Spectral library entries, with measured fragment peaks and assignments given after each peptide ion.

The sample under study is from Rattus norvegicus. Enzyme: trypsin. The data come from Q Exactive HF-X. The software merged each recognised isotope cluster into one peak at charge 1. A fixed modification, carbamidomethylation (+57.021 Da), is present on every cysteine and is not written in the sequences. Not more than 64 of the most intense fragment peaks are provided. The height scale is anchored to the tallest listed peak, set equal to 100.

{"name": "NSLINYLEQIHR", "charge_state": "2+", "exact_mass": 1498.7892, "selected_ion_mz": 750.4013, "data": [[101.072, 7, "Imm-Q"], [110.072, 19, "Imm-H"], [120.081, 15], [129.066, 5], [129.102, 17], [130.086, 9], [136.076, 36, "Imm-Y"], [143.118, 9], [147.113, 18], [155.118, 4], [157.061, 5], [169.097, 7], [171.113, 7], [173.129, 8, "int SL-28"], [174.088, 18, "a2"], [175.119, 38, "y1"], [181.097, 10], [183.113, 5, "int SL-18"], [184.072, 8, "b2-18"], [199.180, 10], [200.140, 19, "int IN-28"], [201.122, 11, "int SL"], [202.083, 43, "b2"], [212.103, 5], [214.119, 10], [216.098, 7], [228.136, 11, "int IN"], [235.118, 4], [244.165, 4], [246.181, 5], [252.143, 5], [269.161, 6], [279.147, 6], [280.124, 7], [287.172, 9, "a3"], [295.153, 6, "y2-17"], [297.157, 28, "b3-18"], [298.144, 9, "b3-17"], [307.143, 4], [312.179, 18, "y2"], [315.167, 70, "b3"], [391.200, 7, "int INY"], [393.247, 5], [425.268, 7, "y3"], [428.249, 4, "b4"], [504.275, 5], [508.249, 6, "int EQIH"], [553.321, 19, "y4"], [682.362, 29, "y5"], [742.405, 14], [795.448, 36, "y6"], [856.478, 5], [898.431, 4], [956.497, 5], [958.512, 28, "y7"], [959.495, 11], [1055.531, 17, "y8-17"], [1072.552, 100, "y8"], [1083.527, 10], [1085.555, 5], [1168.614, 5, "y9-17"], [1185.646, 34, "y9"], [1186.618, 17], [1196.596, 5]]}
Posterior probability: 0.99